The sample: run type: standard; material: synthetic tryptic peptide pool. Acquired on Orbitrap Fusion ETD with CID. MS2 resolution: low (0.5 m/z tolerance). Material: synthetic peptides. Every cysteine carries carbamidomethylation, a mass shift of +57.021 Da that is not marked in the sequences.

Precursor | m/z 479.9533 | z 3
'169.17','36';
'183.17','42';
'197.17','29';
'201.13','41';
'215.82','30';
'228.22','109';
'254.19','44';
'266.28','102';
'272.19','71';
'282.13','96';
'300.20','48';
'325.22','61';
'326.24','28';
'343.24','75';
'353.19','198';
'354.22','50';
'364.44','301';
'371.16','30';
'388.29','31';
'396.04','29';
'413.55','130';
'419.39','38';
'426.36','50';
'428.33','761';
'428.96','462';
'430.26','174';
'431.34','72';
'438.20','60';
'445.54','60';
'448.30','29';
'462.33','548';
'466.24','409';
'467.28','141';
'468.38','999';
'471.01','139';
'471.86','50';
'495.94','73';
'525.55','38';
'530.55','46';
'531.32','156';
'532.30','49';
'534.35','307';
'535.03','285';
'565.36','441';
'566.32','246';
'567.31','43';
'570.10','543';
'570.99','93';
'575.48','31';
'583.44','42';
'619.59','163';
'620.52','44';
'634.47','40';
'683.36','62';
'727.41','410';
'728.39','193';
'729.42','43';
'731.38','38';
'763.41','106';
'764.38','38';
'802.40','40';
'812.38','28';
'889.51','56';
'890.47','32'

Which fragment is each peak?
  343.24 y3 +APR
  430.26 y4 +S
  531.32 y5 +T
  266.28 y5 2+
  727.41 y7 +PV
  364.44 y7 2+
  428.33 y8 2+ +K
  534.35 y10 2+ +LV
  570.10 y11 2+ +A
  619.59 y12 2+ +V
  413.55 y12 3+
  201.13 b2 +EA
  300.20 b3 +V
  371.16 b4 +A
  583.44 b6 +LV
  254.19 y2-H2O
  325.22 y3-H2O
  183.17 b2-H2O
  282.13 b3-H2O
  353.19 b4-H2O
  466.24 b5-H2O
  565.36 b6-H2O
  354.22 b4-H2O isotope
  467.28 b5-H2O isotope
  532.30 y5 isotope
  728.39 y7 isotope

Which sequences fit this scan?
EAVALVKPVTSAPR
How sure: 0.99

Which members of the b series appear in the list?
b2, b3, b4 and b6.